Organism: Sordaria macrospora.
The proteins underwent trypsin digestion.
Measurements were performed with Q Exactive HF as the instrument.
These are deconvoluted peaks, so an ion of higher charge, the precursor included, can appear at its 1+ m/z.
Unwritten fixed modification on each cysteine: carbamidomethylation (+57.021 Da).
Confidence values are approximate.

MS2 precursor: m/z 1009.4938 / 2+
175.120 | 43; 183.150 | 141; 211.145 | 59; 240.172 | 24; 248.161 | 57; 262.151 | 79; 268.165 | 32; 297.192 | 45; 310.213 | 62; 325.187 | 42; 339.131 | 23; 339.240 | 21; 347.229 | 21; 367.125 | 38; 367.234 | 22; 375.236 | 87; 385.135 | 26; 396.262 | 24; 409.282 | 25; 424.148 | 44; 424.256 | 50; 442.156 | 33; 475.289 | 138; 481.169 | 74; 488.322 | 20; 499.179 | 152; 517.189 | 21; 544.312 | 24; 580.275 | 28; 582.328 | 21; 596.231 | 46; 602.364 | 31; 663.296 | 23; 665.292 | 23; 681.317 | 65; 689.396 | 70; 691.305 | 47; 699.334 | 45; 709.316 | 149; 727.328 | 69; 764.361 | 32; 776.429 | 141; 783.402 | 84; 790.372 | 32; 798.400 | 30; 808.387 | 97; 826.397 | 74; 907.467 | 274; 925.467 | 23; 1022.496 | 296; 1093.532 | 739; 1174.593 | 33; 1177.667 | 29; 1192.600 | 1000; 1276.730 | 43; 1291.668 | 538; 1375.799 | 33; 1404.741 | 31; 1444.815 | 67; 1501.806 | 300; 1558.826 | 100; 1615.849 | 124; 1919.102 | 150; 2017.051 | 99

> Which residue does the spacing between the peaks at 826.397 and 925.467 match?
Here the gap is 99.070, a match for valine (V) with its residue mass of 99.068.

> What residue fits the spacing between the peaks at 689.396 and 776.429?
A difference of 87.033 is observed; it matches serine (S), residue mass 87.032.

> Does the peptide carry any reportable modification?
No, nothing to report.

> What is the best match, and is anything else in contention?
EDGTGGPIVVADMSSNILSR - very strong

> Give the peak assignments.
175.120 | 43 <y1+>; 183.150 | 141 <PI-CO internal>; 211.145 | 59 <PI internal>; 240.172 | 24 <?>; 248.161 | 57 <?>; 262.151 | 79 <y2+>; 268.165 | 32 <GPI internal>; 297.192 | 45 <?>; 310.213 | 62 <PIV internal>; 325.187 | 42 <GGPI internal>; 339.131 | 23 <?>; 339.240 | 21 <?>; 347.229 | 21 <?>; 367.125 | 38 <?>; 367.234 | 22 <GPIV internal>; 375.236 | 87 <y3+>; 385.135 | 26 <b4-H2O+>; 396.262 | 24 <?>; 409.282 | 25 <PIVV internal>; 424.148 | 44 <?>; 424.256 | 50 <?>; 442.156 | 33 <b5-H2O+>; 475.289 | 138 <?>; 481.169 | 74 <?>; 488.322 | 20 <y4+>; 499.179 | 152 <b6-H2O+>; 517.189 | 21 <b6+>; 544.312 | 24 <?>; 580.275 | 28 <?>; 582.328 | 21 <?>; 596.231 | 46 <b7-H2O+>; 602.364 | 31 <y5+>; 663.296 | 23 <?>; 665.292 | 23 <?>; 681.317 | 65 <?>; 689.396 | 70 <y6+>; 691.305 | 47 <?>; 699.334 | 45 <a8+>; 709.316 | 149 <b8-H2O+>; 727.328 | 69 <b8+>; 764.361 | 32 <?>; 776.429 | 141 <y7+>; 783.402 | 84 <?>; 790.372 | 32 <?>; 798.400 | 30 <a9+>; 808.387 | 97 <b9-H2O+>; 826.397 | 74 <b9+>; 907.467 | 274 <y8+>; 925.467 | 23 <b10+>; 1022.496 | 296 <y9+>; 1093.532 | 739 <y10+>; 1174.593 | 33 <y11-H2O+>; 1177.667 | 29 <?>; 1192.600 | 1000 <y11+>; 1276.730 | 43 <?>; 1291.668 | 538 <y12+>; 1375.799 | 33 <?>; 1404.741 | 31 <y13+>; 1444.815 | 67 <?>; 1501.806 | 300 <y14+>; 1558.826 | 100 <y15+>; 1615.849 | 124 <y16+>; 1919.102 | 150 <?>; 2017.051 | 99 <?>

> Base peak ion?
m/z 1192.600 is identified as y11+, representing the last 11 residues (VADMSSNILSR), charge 1+.

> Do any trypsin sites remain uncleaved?
No missed cleavages.

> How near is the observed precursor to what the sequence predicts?
Error -2.8 ppm vs. calculated m/z 1009.4966.